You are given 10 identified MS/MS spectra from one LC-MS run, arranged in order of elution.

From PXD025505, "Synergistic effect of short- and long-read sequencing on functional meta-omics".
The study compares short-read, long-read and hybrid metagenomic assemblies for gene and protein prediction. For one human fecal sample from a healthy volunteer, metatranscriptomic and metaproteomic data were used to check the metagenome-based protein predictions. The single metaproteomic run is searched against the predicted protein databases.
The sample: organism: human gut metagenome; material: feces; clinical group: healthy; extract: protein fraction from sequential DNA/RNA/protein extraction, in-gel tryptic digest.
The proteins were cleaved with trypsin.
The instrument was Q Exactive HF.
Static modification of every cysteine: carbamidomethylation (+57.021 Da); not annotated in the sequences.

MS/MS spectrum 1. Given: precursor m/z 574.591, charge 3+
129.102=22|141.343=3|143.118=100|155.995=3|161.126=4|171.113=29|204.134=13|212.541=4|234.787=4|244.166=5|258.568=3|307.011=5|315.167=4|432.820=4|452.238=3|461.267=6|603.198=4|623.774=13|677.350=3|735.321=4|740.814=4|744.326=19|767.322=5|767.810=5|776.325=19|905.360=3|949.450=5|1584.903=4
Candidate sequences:
1. GIASM[Oxidation]HCSANTDKEGK, 0.90
PTMs: oxidation on M5; Neutral mass: 1720.751 Da
Interpreted peaks: {"204.13": "y2", "461.27": "y4", "677.35": "y6", "949.45": "y9", "623.77": "y11^2+", "740.81": "y13^2+", "776.33": "y14^2+", "171.11": "b2", "129.10": "y1-H2O", "315.17": "y3-H2O", "744.33": "y14-CH4SO^2+", "767.32": "y14-H2O^2+", "767.81": "y14-NH3^2+", "143.12": "a2"}

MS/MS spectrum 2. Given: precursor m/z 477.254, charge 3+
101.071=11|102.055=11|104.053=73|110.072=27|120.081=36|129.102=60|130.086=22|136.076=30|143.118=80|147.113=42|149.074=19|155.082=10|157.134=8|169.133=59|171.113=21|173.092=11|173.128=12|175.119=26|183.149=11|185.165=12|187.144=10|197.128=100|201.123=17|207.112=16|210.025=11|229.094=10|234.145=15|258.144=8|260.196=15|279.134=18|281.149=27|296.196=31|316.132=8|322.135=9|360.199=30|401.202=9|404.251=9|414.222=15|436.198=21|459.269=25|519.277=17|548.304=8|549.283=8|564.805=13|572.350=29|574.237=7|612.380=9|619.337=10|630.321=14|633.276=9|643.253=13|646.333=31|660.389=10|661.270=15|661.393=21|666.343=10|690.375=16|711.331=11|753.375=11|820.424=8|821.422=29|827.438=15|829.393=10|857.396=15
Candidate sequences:
1. KILGDEQPITCR, 0.90
PTMs: only the fixed ones; Neutral mass: 1428.740 Da
Interpreted peaks: {"175.12": "y1", "436.20": "y3", "549.28": "y4", "646.33": "y5", "548.30": "b10^2+", "169.13": "b3-H2O^2+", "101.07": "Q immonium", "102.06": "E immonium"}

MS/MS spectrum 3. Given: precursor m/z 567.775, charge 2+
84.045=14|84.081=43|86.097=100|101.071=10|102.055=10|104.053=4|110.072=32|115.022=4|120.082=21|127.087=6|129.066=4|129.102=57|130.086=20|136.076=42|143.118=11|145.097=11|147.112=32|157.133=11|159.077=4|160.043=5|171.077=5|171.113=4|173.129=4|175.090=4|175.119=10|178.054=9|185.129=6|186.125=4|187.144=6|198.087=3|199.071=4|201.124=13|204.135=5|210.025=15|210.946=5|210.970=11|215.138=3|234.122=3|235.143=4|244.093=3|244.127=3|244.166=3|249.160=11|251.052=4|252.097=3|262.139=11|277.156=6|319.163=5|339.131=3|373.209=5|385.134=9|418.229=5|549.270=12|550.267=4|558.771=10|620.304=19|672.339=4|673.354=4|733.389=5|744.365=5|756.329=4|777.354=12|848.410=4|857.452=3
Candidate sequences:
1. QSADIAMGVDK, 0.99
PTMs: none; Neutral mass: 1133.535 Da
Interpreted peaks: {"147.11": "y1", "262.14": "y2", "418.23": "y4", "549.27": "y5", "620.30": "y6", "733.39": "y7", "848.41": "y8", "129.10": "y1-H2O", "130.09": "y1-NH3", "244.13": "y2-H2O", "198.09": "b2-H2O", "199.07": "b2-NH3", "385.13": "b4-NH3", "756.33": "b8-H2O", "101.07": "a1", "558.77": "precursor-H2O^2+", "84.05": "Q-NH3 immonium", "84.08": "K-NH3 immonium", "86.10": "L/I immonium", "104.05": "M immonium"}

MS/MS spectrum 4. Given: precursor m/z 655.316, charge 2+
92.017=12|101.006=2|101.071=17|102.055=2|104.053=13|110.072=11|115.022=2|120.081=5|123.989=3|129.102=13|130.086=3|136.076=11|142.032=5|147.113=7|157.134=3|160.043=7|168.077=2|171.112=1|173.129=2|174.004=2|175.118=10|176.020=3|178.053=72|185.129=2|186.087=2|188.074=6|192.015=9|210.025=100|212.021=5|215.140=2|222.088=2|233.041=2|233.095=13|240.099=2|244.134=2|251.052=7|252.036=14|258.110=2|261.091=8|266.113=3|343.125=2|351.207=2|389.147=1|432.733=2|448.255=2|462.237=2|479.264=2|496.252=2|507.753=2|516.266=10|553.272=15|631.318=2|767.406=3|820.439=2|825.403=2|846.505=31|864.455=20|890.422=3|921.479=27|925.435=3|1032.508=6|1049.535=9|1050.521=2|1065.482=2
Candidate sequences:
1. MEQGPLTGSYAR, 0.99
PTMs: none; Neutral mass: 1308.617 Da
Interpreted peaks: {"175.12": "y1", "496.25": "y4", "553.27": "y5", "767.41": "y7", "864.46": "y8", "432.73": "y8^2+", "921.48": "y9", "1049.54": "y10", "261.09": "b2", "389.15": "b3", "1032.51": "y10-NH3", "516.27": "y10-H2O^2+", "233.10": "a2", "101.07": "Q immonium", "102.06": "E immonium", "104.05": "M immonium", "136.08": "Y immonium"}

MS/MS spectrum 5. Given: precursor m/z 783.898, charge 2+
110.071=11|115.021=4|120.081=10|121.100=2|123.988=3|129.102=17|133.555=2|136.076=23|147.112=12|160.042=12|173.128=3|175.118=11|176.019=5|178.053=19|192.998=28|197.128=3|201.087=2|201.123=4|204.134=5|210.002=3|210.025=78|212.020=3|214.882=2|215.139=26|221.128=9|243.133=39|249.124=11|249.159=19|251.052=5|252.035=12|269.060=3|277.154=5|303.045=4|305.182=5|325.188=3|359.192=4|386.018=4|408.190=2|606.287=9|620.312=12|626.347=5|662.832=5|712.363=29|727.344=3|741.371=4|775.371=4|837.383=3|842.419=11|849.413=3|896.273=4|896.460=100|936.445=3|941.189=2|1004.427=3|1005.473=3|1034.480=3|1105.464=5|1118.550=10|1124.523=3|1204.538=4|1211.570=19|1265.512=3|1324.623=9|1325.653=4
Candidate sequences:
1. LEISSTSHPFYTGK, 0.99
PTMs: none; Neutral mass: 1565.781 Da
Interpreted peaks: {"147.11": "y1", "204.13": "y2", "305.18": "y3", "712.36": "y6", "849.41": "y7", "936.45": "y8", "1124.52": "y10", "1211.57": "y11", "606.29": "y11^2+", "662.83": "y12^2+", "727.34": "y13^2+", "243.13": "b2", "129.10": "y1-H2O", "215.14": "a2", "775.37": "precursor-NH3^2+", "408.19": "internal-PFY", "110.07": "H immonium", "120.08": "F immonium", "136.08": "Y immonium"}

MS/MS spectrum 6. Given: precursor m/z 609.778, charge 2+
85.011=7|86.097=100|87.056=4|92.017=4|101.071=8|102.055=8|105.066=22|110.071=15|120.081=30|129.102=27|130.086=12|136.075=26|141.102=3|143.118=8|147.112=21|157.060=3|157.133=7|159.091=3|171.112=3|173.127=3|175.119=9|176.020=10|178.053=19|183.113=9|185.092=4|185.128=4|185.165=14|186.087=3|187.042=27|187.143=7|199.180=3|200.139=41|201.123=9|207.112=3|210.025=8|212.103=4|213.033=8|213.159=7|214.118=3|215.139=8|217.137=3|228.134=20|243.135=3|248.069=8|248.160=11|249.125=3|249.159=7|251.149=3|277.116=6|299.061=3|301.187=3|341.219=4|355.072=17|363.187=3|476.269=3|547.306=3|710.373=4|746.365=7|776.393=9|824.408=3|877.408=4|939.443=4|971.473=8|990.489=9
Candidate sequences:
1. SCFNYALESK, 0.99
PTMs: only the fixed ones; Neutral mass: 1217.541 Da
Interpreted peaks: {"147.11": "y1", "363.19": "y3", "476.27": "y4", "547.31": "y5", "710.37": "y6", "824.41": "y7", "971.47": "y8", "248.07": "b2", "129.10": "y1-H2O", "130.09": "y1-NH3", "86.10": "L/I immonium", "87.06": "N immonium", "102.06": "E immonium", "120.08": "F immonium", "136.08": "Y immonium"}

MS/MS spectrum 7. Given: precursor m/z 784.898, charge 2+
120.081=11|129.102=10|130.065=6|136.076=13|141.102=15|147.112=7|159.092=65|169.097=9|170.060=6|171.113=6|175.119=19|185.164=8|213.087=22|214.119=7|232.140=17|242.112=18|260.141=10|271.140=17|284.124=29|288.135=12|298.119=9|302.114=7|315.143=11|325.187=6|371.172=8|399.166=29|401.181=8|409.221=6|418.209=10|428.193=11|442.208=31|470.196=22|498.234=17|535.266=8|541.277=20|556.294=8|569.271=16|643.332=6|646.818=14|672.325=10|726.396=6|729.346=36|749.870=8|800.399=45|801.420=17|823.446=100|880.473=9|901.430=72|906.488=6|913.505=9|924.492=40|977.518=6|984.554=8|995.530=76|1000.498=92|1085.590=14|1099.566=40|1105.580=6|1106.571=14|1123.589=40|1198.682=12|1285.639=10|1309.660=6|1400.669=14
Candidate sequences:
1. GTTWQATPGLFAYR, 0.99
PTMs: none; Neutral mass: 1567.781 Da
Interpreted peaks: {"175.12": "y1", "409.22": "y3", "726.40": "y6", "823.45": "y7", "924.49": "y8", "995.53": "y9", "1123.59": "y10", "1309.66": "y11", "906.49": "y8-H2O", "977.52": "y9-H2O", "1105.58": "y10-H2O", "1106.57": "y10-NH3", "242.11": "b3-H2O", "428.19": "b4-H2O", "120.08": "F immonium", "136.08": "Y immonium", "159.09": "W immonium"}

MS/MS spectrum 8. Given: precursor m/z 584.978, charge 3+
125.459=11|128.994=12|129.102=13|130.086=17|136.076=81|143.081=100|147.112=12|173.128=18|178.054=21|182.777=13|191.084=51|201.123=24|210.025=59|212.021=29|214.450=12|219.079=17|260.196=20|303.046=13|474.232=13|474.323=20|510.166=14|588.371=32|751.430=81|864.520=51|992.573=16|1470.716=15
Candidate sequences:
1. SMSLAEAAQLYNLTLK, 0.99
PTMs: none; Neutral mass: 1751.912 Da
Interpreted peaks: {"147.11": "y1", "260.20": "y2", "474.32": "y4", "588.37": "y5", "751.43": "y6", "864.52": "y7", "992.57": "y8", "219.08": "b2", "129.10": "y1-H2O", "130.09": "y1-NH3", "191.08": "a2", "143.08": "internal-AA", "173.13": "internal-SL-CO", "201.12": "internal-SL", "136.08": "Y immonium"}

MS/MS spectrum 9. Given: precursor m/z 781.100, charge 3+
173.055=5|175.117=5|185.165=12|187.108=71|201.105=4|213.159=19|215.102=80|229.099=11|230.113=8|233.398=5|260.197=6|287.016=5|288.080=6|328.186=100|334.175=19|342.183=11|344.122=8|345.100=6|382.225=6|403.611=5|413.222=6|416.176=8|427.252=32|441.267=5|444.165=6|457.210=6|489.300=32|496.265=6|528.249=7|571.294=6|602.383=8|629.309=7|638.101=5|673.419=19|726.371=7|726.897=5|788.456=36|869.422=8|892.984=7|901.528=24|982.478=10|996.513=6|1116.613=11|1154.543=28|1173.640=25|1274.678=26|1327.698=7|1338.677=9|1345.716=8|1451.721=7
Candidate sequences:
1. DVLVLDPMLATGGSAIDAITQIK, 0.90
PTMs: none; Neutral mass: 2340.278 Da
Interpreted peaks: {"260.20": "y2", "489.30": "y4", "602.38": "y5", "673.42": "y6", "788.46": "y7", "901.53": "y8", "1116.61": "y11", "1173.64": "y12", "1274.68": "y13", "1345.72": "y14", "215.10": "b2", "328.19": "b3", "427.25": "b4", "1327.70": "y14-H2O", "187.11": "a2", "185.17": "internal-VL-CO", "201.11": "internal-PM-CO", "213.16": "internal-VL", "229.10": "internal-PM", "230.11": "internal-TQ", "342.18": "internal-PML", "344.12": "internal-DPM", "413.22": "internal-PMLA", "441.27": "internal-LVLD", "457.21": "internal-LDPM"}

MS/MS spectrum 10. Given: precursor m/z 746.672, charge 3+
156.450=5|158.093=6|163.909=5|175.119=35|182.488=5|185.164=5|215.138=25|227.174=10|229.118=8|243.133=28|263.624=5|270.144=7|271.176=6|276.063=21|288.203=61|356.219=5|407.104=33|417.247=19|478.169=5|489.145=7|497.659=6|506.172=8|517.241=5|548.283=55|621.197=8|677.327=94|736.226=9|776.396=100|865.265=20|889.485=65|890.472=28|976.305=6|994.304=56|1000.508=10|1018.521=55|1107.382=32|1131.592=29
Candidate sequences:
1. CDMVDDEELLELVEMEIR, 0.99
PTMs: only the fixed ones; Neutral mass: 2236.994 Da
Interpreted peaks: {"175.12": "y1", "288.20": "y2", "417.25": "y3", "548.28": "y4", "677.33": "y5", "776.40": "y6", "889.49": "y7", "1018.52": "y8", "1131.59": "y9", "276.06": "b2", "407.10": "b3", "506.17": "b4", "621.20": "b5", "736.23": "b6", "865.27": "b7", "994.30": "b8", "1107.38": "b9", "158.09": "y1-NH3", "271.18": "y2-NH3", "1000.51": "y8-H2O", "976.31": "b8-H2O", "215.14": "internal-EL-CO", "227.17": "internal-LL", "229.12": "internal-VE", "243.13": "internal-EL", "356.22": "internal-ELL", "489.15": "internal-DDEE"}